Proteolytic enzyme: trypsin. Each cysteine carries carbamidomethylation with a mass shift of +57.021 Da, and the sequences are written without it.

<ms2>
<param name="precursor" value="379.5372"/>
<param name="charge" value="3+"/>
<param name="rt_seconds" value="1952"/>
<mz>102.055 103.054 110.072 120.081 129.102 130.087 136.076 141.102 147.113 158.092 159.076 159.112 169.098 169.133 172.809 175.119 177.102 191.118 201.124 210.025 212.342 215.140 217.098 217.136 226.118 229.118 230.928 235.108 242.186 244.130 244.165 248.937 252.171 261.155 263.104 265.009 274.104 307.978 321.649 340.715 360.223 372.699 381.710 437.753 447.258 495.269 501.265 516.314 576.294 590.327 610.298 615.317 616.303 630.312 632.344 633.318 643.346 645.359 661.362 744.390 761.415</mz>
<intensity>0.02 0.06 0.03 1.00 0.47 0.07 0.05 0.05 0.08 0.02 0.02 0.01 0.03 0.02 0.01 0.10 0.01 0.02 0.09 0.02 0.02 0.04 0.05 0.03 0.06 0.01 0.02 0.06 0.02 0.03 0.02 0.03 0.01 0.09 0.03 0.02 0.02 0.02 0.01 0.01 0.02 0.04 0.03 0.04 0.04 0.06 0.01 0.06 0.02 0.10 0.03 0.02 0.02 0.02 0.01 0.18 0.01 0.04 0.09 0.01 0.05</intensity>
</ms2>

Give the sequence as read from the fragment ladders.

The neutral mass of the precursor (m/z 379.5372, 3+) is 1135.590 Da.

Beginning at water plus a proton (19.018), read the y ions from the C-terminus:
y1 147.113: +128.095 = K
y2 261.155: +114.042 = N
y3 360.223: +99.068 = V
y4 447.258: +87.035 = S
y5 576.294: +129.036 = E
y6 633.318: +57.024 = G
y7 761.415: +128.097 = K
Gap between the last y ion and the whole peptide (MH+): 375.18 = residues left unassigned

So far the sequence reads [375.18]KGESVNK, with masses in place of the unread parts.

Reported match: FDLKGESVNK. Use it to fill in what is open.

375.18: FDL, 375.179 by calculation
Calculated mass 1135.587 Da; observed 1135.590 Da.

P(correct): 99%
Peak identities: imm E = 102.06 | imm F = 120.08 | y(1)-H2O = 129.10 | y(1)-NH3 = 130.09 | y(1) = 147.11 | DL-CO internal = 201.12 | DL internal = 229.12 | a(2) = 235.11 | LK internal = 242.19 | y(2)-NH3 = 244.13 | y(2) = 261.16 | b(2) = 263.10 | GES internal = 274.10 | y(3) = 360.22 | y(7)-NH3 2+ = 372.70 | y(8) 2+ = 437.75 | y(4) = 447.26 | y(9) 2+ = 495.27 | y(5) = 576.29 | y(6)-H2O = 615.32 | y(6)-NH3 = 616.30 | y(6) = 633.32 | y(7)-NH3 = 744.39 | y(7) = 761.42